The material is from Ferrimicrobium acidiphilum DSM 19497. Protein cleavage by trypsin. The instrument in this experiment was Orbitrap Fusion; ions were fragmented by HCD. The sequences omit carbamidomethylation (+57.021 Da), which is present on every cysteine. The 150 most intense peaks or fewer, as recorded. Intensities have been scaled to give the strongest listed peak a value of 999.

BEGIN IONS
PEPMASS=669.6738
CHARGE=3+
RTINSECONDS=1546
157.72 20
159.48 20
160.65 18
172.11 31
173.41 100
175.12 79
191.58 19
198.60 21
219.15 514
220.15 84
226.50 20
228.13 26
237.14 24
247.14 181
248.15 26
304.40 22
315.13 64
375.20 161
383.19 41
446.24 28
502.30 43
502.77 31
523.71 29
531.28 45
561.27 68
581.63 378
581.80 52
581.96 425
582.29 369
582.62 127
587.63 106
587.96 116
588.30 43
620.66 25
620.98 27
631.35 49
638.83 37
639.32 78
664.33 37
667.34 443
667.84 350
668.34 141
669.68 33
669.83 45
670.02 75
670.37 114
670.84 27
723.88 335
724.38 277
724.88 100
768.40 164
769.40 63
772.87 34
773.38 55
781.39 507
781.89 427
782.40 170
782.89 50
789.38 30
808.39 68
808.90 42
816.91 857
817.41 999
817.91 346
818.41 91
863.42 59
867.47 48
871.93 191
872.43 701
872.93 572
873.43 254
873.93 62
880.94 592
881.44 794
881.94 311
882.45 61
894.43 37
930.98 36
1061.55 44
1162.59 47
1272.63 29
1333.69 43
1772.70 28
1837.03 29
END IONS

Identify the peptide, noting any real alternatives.
#1 FVQADIGNTGHVHEVLDR | 0.99

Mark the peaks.
175.12: y_1
219.15: a_2
220.15: a_2 isotope
228.13: internal VQ
237.14: internal HV
247.14: b_2
248.15: b_2 isotope
315.13: internal QAD
375.20: b_3
446.24: b_4
502.30: y_4
502.77: y_8++
531.28: y_9++
561.27: b_5
581.80: y_10++
587.63: y_16+++
587.96: y_16+++ isotope
588.30: y_16+++ 2nd isotope
620.66: y_17+++
631.35: y_5
638.83: y_11++
667.34: y_12++
667.84: y_12++ isotope
668.34: y_12++ 2nd isotope
723.88: y_13++
724.38: y_13++ isotope
724.88: y_13++ 2nd isotope
768.40: y_6
769.40: y_6 isotope
772.87: y_14-NH3++
773.38: y_14-NH3++ isotope
781.39: y_14++
781.89: y_14++ isotope
782.40: y_14++ 2nd isotope
782.89: y_14++ 3rd isotope
808.39: y_15-NH3++
816.91: y_15++
817.41: y_15++ isotope
817.91: y_15++ 2nd isotope
818.41: y_15++ 3rd isotope
867.47: y_7
871.93: y_16-H2O++
872.43: y_16-NH3++
872.93: y_16-NH3++ isotope
873.43: y_16-NH3++ 2nd isotope
873.93: y_16-NH3++ 3rd isotope
880.94: y_16++
881.44: y_16++ isotope
881.94: y_16++ 2nd isotope
882.45: y_16++ 3rd isotope
1061.55: y_9
1162.59: y_10